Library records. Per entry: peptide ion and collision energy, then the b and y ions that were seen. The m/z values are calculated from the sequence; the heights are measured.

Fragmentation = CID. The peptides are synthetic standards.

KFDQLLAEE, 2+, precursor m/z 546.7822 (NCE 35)
260.1317 3 b4++
276.1707 3 b2+
277.1030 23 y2+
348.1401 49 y3+
373.2158 2 b6++
391.1976 4 b3+
408.7343 5 b7++
461.2242 28 y4+
473.2556 23 b8++
519.2562 15 b4+
574.3083 11 y5+
632.3402 32 b5+
702.3668 5 y6+
745.4243 100 b6+
816.4614 82 b7+
817.3938 35 y7+
945.5040 75 b8+
964.4622 14 y8+

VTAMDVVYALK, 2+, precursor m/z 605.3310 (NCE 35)
201.1234 20 b2+
260.1969 11 y2+
272.1605 5 b3+
331.2340 9 y3+
403.2010 9 b4+
404.2342 2 y7++
469.7544 20 y8++
494.2973 27 y4+
505.2730 18 y9++
518.2279 14 b5+
555.7968 39 y10++
593.3657 23 y5+
617.2963 5 b6+
692.4341 23 y6+
716.3647 14 b7+
807.4611 48 y7+
879.4280 7 b8+
938.5016 34 y8+
950.4652 18 b9+
1009.5387 100 y9+
1063.5492 20 b10+
1110.5863 11 y10+

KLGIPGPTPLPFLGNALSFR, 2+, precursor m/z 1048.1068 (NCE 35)
409.2194 2 y3+
412.2918 11 b4+
522.3035 2 y4+
561.3087 2 y10++
566.3661 3 b6+
593.3406 2 y5+
666.3771 1 y12++
707.3835 2 y6+
764.4665 11 b8+
765.4274 10 y14++
787.4587 1 b16++
793.9381 1 y15++
842.4645 100 y16++
844.0007 20 b17++
861.5193 1 b9+
877.4890 3 y8+
899.0065 3 y17++
927.5173 2 y18++
974.6033 8 b10+
984.0593 13 y19++
1024.5575 2 y9+
1121.6102 29 y10+
1218.7245 2 b12+
1234.6942 1 y11+
1331.7471 27 y12+
1432.7947 1 y13+
1529.8475 5 y14+
1586.8689 4 y15+
1683.9218 64 y16+
1686.9941 2 b17+
1921.0946 1 b19+

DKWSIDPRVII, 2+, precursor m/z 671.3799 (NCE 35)
244.1292 4 b2+
430.2085 8 b3+
500.3555 1 y4+
517.2405 3 b4+
549.2905 3 b9++
597.4083 100 y5+
605.8326 12 b10++
613.8664 5 y10++
630.3246 7 b5+
712.4352 6 y6+
745.3515 55 b6+
825.5193 3 y7+
912.5513 14 y8+
1098.6306 12 y9+

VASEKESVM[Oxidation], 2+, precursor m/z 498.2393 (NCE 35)
166.0532 13 y1+
171.1128 18 b2+
258.1448 3 b3+
265.1216 5 y2+
352.1537 2 y3+
387.1874 4 b4+
413.1866 26 y7++
415.7163 3 b8++
448.7051 7 y8++
481.1963 8 y4+
515.2824 2 b5+
609.2913 14 y5+
644.3250 4 b6+
731.3570 7 b7+
738.3339 9 y6+
825.3658 100 y7+
830.4254 43 b8+
896.4030 8 y8+

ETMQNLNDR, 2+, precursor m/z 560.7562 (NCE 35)
175.1190 5 y1+
231.0975 3 b2+
290.1459 21 y2+
316.1616 1 y5++
362.1380 3 b3+
380.1908 20 y6++
404.1888 94 y3+
445.7111 49 y7++
490.1966 5 b4+
496.2349 4 y8++
517.2729 46 y4+
604.2396 3 b5+
631.3158 100 y5+
717.3236 5 b6+
759.3744 31 y6+
831.3665 2 b7+
890.4149 16 y7+
946.3935 2 b8+

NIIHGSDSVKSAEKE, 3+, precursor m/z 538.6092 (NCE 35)
228.1343 9 b2+
276.1554 4 y2+
341.2183 6 b3+
346.1847 3 y6++
405.1980 1 y3+
439.2349 18 y8++
476.2351 2 y4+
478.2773 6 b4+
496.7484 2 y9++
526.2802 2 b10++
563.2672 13 y5+
568.7751 23 y11++
569.7962 3 b11++
637.3046 39 y12++
669.8361 8 b13++
691.3621 4 y6+
693.8466 100 y13++
733.8835 21 b14++
737.3577 6 b7+
750.3887 2 y14++
824.3897 2 b8+
877.4625 2 y8+
923.4581 3 b9+
1136.5430 3 y11+

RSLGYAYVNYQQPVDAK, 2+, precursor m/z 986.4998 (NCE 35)
333.1768 5 y3+
414.2459 1 b4+
512.7642 2 b9++
529.2980 39 y5+
577.3093 5 b5+
594.2958 3 b10++
648.3464 10 b6+
657.3566 2 y6+
658.3251 1 b11++
722.3544 5 b12++
770.8808 2 b13++
785.4152 3 y7+
811.4097 18 b7+
820.4150 1 b14++
877.9285 6 b15++
910.4781 32 b8+
913.4470 5 b16++
948.4785 10 y8+
1024.5210 17 b9+
1062.5215 16 y9+
1161.5898 7 y10+
1187.5844 17 b10+
1315.6429 36 b11+
1324.6532 6 y11+
1395.6903 4 y12+
1443.7015 100 b12+
1615.7751 1 y14+
1639.8228 15 b14+
1754.8496 63 b15+
1815.8912 1 y16+
1825.8867 4 b16+

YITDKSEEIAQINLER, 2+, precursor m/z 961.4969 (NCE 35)
277.1547 2 b2+
304.1616 3 y2+
378.2024 3 b3+
417.2456 5 y3+
493.2293 8 b4+
531.2885 34 y4+
543.3011 2 y9++
621.3243 10 b5+
644.3726 30 y5+
651.3384 1 y11++
708.3563 14 b6+
715.3859 46 y12++
753.3777 1 b13++
772.4312 51 y6+
809.9198 2 b14++
823.4232 65 y14++
837.3989 13 b7+
843.4683 95 y7+
874.4411 4 b15++
879.9653 7 y15++
956.5524 16 y8+
966.4415 2 b8+
1079.5255 27 b9+
1085.5950 40 y9+
1150.5626 15 b10+
1214.6376 39 y10+
1278.6212 14 b11+
1301.6696 100 y11+
1391.7053 19 b12+
1429.7645 11 y12+
1505.7482 4 b13+
1544.7915 5 y13+
1618.8323 4 b14+
1645.8391 6 y14+
1747.8749 6 b15+

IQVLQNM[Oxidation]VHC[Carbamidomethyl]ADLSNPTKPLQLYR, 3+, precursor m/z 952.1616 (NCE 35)
341.2183 20 b3+
451.2664 7 y3+
454.3024 7 b4+
459.2820 7 y7++
558.3322 23 y9++
582.3610 7 b5+
615.3537 10 y10++
658.8697 10 y11++
696.4039 3 b6+
713.3343 7 b12++
715.4117 40 y12++
769.8763 3 b13++
772.9252 7 y13++
789.4617 100 y6+
808.4437 13 y14++
813.3923 3 b14++
843.4393 7 b7+
870.4138 7 b15++
888.4591 43 y15++
917.5567 20 y7+
942.5077 10 b8+
956.9885 7 y16++
1006.5228 30 y17++
1018.6044 7 y8+
1079.5667 33 b9+
1082.0378 3 b19++
1115.6571 53 y9+
1137.0619 93 y19++
1138.5800 27 b20++
1201.0912 73 y20++
1202.6093 23 b21++
1229.7001 10 y10+
1239.5973 7 b10+
1257.6332 90 y21++
1259.1512 43 b22++
1307.1675 90 y22++
1310.6344 3 b11+
1316.7321 10 y11+
1340.6829 7 b23++
1425.6614 17 b12+
1429.8162 10 y12+
1544.8431 3 y13+
1739.8203 10 b15+

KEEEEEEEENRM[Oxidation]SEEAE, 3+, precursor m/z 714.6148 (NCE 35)
219.0975 3 y2+
348.1401 2 y3+
564.2148 2 y5+
581.2252 1 b9++
638.2466 1 b10++
789.8148 8 b12++
833.3309 8 b13++
897.8522 29 b14++
962.3735 71 b15++
997.8920 100 b16++

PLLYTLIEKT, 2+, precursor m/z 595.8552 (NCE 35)
211.1441 40 b2+
248.1605 13 y2+
324.2282 38 b3+
352.7131 4 y6++
377.2031 21 y3+
434.2448 8 y7++
487.2915 21 b4+
490.2871 35 y4+
490.7868 17 y8++
536.3260 27 b9++
547.3288 12 y9++
588.3392 13 b5+
603.3712 8 y5+
701.4232 29 b6+
704.4189 40 y6+
814.5073 29 b7+
867.4822 71 y7+
943.5499 58 b8+
980.5663 100 y8+
1071.6449 6 b9+
1093.6504 13 y9+

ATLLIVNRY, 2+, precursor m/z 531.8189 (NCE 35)
173.0921 1 b2+
182.0812 23 y1+
286.1761 10 b3+
338.1823 6 y2+
389.2345 1 y6++
399.2602 40 b4+
441.2820 85 b8++
445.7766 14 y7++
452.2252 42 y3+
496.3004 3 y8++
512.3442 60 b5+
551.2936 100 y4+
611.4127 27 b6+
664.3777 66 y5+
725.4556 5 b7+
777.4617 22 y6+
881.5567 57 b8+
890.5458 6 y7+